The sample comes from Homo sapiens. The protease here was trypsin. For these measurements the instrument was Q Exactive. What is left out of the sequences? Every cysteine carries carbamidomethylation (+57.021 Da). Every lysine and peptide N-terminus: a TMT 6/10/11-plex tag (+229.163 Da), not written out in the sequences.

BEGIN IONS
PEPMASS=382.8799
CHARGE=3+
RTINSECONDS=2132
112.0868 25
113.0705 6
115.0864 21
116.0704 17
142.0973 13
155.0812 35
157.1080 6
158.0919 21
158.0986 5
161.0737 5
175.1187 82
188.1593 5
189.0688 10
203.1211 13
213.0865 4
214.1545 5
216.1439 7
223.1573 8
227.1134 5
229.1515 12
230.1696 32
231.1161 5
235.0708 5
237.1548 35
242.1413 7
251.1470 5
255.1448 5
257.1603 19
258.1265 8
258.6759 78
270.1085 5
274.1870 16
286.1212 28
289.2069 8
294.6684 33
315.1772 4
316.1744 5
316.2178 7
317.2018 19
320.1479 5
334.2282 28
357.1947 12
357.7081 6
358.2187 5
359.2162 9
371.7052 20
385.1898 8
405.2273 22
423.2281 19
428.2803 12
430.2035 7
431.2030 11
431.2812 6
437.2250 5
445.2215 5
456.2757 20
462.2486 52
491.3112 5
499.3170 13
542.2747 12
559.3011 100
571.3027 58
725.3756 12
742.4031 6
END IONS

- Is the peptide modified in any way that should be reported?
  No modification to report.

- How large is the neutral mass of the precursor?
  From (m/z − 1.00728) × 3 we get 1145.618 Da.

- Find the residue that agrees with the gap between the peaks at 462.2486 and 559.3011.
  A gap of 97.0525 fits proline (P), residue mass 97.0528.

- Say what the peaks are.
    175.1187 y1 +R
  274.1870 y2 +V
  405.2273 y3 +M
  462.2486 y4 +G
  559.3011 y5 +P
  317.2018 b1 +S
  237.1548 b2^2 +R
  294.6684 b3^2 +D
  742.4031 b5 +PG
  371.7052 b5^2
  437.2250 b6^2 +M
  157.1080 y1-H2O
  158.0919 y1-NH3
  257.1603 y2-NH3
  445.2215 y4-NH3
  542.2747 y5-NH3
  456.2757 b2-NH3
  571.3027 b3-NH3
  725.3756 b5-NH3
  289.2069 a1
  155.0812 internal PG
  161.0737 internal GM-CO
  189.0688 internal GM
  203.1211 internal MV-CO
  213.0865 internal DP
  231.1161 internal MV
  270.1085 internal DPG
  286.1212 internal PGM
  385.1898 internal PGMV
  112.0868 immonium R-NH3
  230.1696 intact tag

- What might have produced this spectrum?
  SRDPGMVR
Chance of being right: 0.99

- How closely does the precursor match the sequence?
  m/z (calc) = 382.8799; error = 0.0 ppm.